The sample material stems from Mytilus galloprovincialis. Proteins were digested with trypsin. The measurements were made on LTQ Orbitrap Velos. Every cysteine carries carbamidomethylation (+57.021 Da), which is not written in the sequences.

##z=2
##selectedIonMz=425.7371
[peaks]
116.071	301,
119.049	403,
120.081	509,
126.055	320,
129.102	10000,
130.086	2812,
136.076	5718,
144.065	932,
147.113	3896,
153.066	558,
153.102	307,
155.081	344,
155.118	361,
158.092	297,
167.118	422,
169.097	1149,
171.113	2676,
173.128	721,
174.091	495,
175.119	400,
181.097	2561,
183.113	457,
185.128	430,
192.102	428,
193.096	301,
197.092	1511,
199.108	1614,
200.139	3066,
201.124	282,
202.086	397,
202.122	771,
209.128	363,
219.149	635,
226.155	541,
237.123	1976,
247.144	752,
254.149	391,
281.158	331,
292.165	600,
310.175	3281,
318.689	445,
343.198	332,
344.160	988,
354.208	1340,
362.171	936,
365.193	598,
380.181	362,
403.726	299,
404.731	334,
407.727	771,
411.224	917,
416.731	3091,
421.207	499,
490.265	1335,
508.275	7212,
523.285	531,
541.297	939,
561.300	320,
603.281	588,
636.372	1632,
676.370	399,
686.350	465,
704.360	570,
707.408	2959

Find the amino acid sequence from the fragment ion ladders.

The uncharged mass of the precursor at m/z 425.7371 (2+) is 849.460 Da.

y ions read from the C-terminal end; the starting point is water plus a proton (19.018):
y1 147.113: +128.095 = K
y2 310.175: +163.062 = Y
y3 411.224: +101.049 = T
y4 508.275: +97.051 = P
y5 636.372: +128.097 = K
y6 707.408: +71.036 = A
Difference between MH+ and the last y ion: 143.06 = T with the terminal +42.01

Starting from a proton (1.007), the b series reads from the N-terminus:
b1 144.065: +143.058 = T with the terminal +42.01
b3 343.198: +199.133 = a mass that would fit A + K
b5 541.297: +198.099 = a mass that would fit P + T
b6 704.360: +163.063 = Y
Step from the final b ion to the whole peptide (MH+ - H2O): 128.10 = K

The peptide [Acetyl]-TAKPTYK is the match, with a theoretical mass of 849.460 Da.

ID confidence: 0.99
Fragment annotation: 116.07 a1, 129.10 y1-H2O, 130.09 y1-NH3, 136.08 imm(Y), 144.07 b1, 147.11 y1, 171.11 int(PT-CO), 181.10 int(PT-H2O), 197.09 b2-H2O, 199.11 int(PT), 200.14 int(AK), 226.16 int(KP), 292.17 y2-H2O, 310.18 y2, 318.69 y5 2+, 343.20 b3, 344.16 int(PTY-H2O), 354.21 y6 2+, 362.17 int(PTY), 411.22 y3, 416.73 p-H2O 2+, 490.27 y4-H2O, 508.28 y4, 523.29 b5-H2O, 541.30 b5, 636.37 y5, 676.37 a6, 686.35 b6-H2O, 704.36 b6, 707.41 y6